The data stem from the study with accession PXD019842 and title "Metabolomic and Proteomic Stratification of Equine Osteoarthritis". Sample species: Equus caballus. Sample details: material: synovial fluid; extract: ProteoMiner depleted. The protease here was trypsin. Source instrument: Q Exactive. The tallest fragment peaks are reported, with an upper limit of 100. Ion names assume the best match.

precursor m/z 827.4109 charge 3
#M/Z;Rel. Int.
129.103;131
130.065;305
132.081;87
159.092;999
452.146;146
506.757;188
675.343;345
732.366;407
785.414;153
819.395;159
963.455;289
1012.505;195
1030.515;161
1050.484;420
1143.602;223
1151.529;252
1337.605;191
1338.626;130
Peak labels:
675.34	y7
732.37	y8 +G
819.40	y9 +S
963.46	y11 +GS
1050.48	y12 +S
1151.53	y13 +T
1337.61	y14 +W
785.41	b8
1030.52	b11 +SAS
1143.60	b12 +I
1012.51	b11-H2O
506.76	b11-H2O^2+
159.09	immonium W
Peptide candidates:
1. (+57.02)-KPGSSGTLSASIWTSGSSGPGSASTR, 0.30
2. something unlisted, 0.70
Neutral mass: 2479.211 Da